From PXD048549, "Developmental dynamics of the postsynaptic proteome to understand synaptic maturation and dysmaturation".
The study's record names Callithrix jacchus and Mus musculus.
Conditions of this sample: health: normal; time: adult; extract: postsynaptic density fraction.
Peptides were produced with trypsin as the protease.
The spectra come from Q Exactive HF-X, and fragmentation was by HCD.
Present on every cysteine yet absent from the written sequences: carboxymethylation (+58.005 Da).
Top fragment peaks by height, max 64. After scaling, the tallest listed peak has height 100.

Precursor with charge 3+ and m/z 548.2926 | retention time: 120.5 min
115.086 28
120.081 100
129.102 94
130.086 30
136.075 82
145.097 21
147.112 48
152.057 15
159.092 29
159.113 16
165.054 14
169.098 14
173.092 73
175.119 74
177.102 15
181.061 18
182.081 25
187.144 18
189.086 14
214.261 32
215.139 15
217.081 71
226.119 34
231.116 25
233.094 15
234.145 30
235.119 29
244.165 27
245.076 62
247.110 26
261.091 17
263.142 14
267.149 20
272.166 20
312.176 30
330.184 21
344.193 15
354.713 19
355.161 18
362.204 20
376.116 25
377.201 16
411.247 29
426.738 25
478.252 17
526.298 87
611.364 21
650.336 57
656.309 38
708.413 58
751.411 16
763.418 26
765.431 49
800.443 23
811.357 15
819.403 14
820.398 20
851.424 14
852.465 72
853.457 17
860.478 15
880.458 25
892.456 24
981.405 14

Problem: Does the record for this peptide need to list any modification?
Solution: No modification to report.

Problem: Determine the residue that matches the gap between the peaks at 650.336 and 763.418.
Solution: Delta = 113.082; match: leucine or isoleucine (L/I) (residue mass 113.084).

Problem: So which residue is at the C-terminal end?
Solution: Lysine, K.

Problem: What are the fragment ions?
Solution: 147.112 [y(1)], 377.201 [y(3)], 478.252 [y(4)], 650.336 [y(6)], 763.418 [y(7)], 892.456 [y(8)], 526.298 [b(5)], 312.176 [b(6)²⁺], 751.411 [b(7)], 880.458 [b(8)], 129.102 [y(1)-H2O], 130.086 [y(1)-NH3], 231.116 [y(4)-NH3²⁺], 355.161 [int PQE]

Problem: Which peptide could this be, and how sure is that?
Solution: KPNSVPQELTATTEK [0.99]

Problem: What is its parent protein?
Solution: LIM and calponin homology domains 1 (LIMCH1, F7HP10, Callithrix jacchus), residues 1161 to 1175.

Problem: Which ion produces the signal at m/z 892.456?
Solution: What appears at m/z 892.456 is y(8), namely the last 8 residues (ELTATTEK), charge 1+.

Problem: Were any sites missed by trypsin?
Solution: None present.

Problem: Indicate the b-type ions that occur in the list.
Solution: b5, b6, b7 and b8.